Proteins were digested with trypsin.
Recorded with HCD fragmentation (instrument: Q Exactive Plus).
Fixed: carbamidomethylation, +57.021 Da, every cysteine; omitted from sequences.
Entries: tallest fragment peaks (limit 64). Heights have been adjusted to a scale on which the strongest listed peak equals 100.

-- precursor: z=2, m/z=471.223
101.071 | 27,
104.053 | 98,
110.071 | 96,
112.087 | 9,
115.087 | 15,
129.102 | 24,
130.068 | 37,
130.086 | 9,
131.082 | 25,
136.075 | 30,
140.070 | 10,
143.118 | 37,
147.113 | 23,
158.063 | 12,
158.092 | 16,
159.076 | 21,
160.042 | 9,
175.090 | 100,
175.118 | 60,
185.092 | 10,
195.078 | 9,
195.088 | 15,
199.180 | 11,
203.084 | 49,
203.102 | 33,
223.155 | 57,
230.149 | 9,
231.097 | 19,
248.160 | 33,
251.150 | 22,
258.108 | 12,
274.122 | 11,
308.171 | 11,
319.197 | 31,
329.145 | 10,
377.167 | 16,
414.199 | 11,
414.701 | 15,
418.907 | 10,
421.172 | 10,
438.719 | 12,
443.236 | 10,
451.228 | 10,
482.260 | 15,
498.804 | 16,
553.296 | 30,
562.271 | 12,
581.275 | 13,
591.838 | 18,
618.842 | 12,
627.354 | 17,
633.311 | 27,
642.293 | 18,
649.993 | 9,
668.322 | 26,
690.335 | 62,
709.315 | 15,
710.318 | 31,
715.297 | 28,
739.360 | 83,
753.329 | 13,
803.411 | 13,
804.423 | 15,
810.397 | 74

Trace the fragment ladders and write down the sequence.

The neutral mass is 940.431 Da for the 2+ precursor at m/z 471.223.

y series read C-terminus first; origin at water plus a proton (19.018):
y1 147.113: +128.095 = K
y2 248.160: +101.047 = T
y3 319.197: +71.037 = A
y4 482.260: +163.063 = Y
y5 553.296: +71.036 = A
y6 668.322: +115.026 = D
y7 739.360: +71.038 = A
y8 810.397: +71.037 = A
Remaining mass between the last y ion and MH+: 131.04 = M

Series: b; read from: N-terminus; start: a proton (1.007):
b2 203.084: +202.077 = maybe A + M, or D + S, or T + T; order not shown
b3 274.122: +71.038 = A

The matched sequence, MAADAYATK, has a theoretical mass of 940.432 Da.

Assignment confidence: 0.99
Marked peaks:
- 175.090: a2
- 104.053: M immonium
- 739.360: y7
- 810.397: y8
- 203.084: b2
- 248.160: y2
- 319.197: y3
- 553.296: y5
- 136.075: Y immonium
- 668.322: y6
- 129.102: y1-18
- 147.113: y1
- 482.260: y4
- 258.108: internal AAD
- 274.122: b3
- 329.145: internal AADA
- 421.172: internal ADAY
- 230.149: y2-18
- 130.086: y1-17